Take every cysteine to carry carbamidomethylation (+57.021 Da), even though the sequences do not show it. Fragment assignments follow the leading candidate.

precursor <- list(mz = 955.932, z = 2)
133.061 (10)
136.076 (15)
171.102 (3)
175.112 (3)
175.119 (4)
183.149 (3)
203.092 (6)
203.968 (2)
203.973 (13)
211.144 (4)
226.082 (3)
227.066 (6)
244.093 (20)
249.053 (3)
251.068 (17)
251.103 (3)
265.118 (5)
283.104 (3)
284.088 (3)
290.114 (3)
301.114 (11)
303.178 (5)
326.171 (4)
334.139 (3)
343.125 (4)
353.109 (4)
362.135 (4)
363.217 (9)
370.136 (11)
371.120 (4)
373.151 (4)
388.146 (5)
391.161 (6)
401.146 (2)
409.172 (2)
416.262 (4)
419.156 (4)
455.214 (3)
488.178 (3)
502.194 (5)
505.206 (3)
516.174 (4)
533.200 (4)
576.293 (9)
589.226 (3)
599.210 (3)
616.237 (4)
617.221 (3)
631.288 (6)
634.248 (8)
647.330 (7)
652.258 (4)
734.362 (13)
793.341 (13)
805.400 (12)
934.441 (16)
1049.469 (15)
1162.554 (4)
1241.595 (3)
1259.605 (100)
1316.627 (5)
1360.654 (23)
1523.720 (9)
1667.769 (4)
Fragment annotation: 175.119: y1 | 303.178: y2 | 416.262: y3 | 576.293: y4 | 647.330: y5 | 734.362: y6 | 805.400: y7 | 934.441: y8 | 1049.469: y9 | 1162.554: y10 | 1259.605: y11 | 1360.654: y12 | 1523.720: y13 | 1667.769: y15 | 244.093: b2 | 301.114: b3 | 388.146: b4 | 652.258: b6 | 1241.595: y11-18 | 226.082: b2-18 | 227.066: b2-17 | 283.104: b3-18 | 284.088: b3-17 | 370.136: b4-18 | 371.120: b4-17 | 533.200: b5-18 | 634.248: b6-18 | 183.149: internal-PL-28 | 211.144: internal-PL | 251.103: internal-SY | 265.118: internal-YT | 326.171: internal-PLD | 409.172: internal-GSYT | 455.214: internal-PLDE | 136.076: Imm-Y
Assignment: DQGSYTPLDEASACLQR
Match confidence: very strong, 99%
Molecular formula: C78H123N23O31S; Theoretical neutral mass: 1909.8476 Da; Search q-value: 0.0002; Observed mass: 1909.849 Da; Order taken from the database: D1-Q2

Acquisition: Digestion enzyme: trypsin. Data were collected on Q Exactive.